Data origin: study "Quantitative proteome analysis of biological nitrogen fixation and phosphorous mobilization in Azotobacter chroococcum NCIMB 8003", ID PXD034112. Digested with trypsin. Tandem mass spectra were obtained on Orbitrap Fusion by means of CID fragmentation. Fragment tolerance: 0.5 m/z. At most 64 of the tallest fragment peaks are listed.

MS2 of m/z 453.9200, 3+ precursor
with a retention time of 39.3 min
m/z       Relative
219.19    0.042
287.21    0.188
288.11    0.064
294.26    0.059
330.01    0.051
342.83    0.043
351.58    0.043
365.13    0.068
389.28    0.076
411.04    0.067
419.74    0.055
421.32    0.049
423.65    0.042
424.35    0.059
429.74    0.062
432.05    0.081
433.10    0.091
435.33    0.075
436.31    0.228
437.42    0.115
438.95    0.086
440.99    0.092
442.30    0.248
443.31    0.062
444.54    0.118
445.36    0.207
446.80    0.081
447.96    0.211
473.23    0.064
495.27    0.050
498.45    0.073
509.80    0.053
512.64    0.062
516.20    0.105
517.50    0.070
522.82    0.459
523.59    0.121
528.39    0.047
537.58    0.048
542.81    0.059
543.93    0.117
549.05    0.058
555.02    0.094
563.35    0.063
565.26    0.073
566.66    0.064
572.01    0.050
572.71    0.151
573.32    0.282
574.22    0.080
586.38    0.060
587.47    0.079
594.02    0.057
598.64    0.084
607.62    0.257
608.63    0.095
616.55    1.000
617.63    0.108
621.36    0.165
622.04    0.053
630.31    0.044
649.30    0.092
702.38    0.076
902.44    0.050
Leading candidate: KSLESLEHAFAK (very high)
Mods: none | Share of listed intensity explained: 40% | Bond coverage: 9 of 11 | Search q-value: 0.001 | Measured neutral mass: 1358.738 Da | Order taken from the database: S5-L6, A11-K12
Fragment matches: 287.21 (y5++) | 365.13 (y3+) | 436.31 (y4+) | 447.96 (precursor-H2O+++) | 498.45 (b9++) | 516.20 (y9++) | 572.01 (b10++) | 572.71 (y10++) | 573.32 (y5+) | 574.22 (y5+ isotope) | 607.62 (b11++ or y11-H2O++) | 616.55 (y11++) | 702.38 (y6+) | 902.44 (y8+)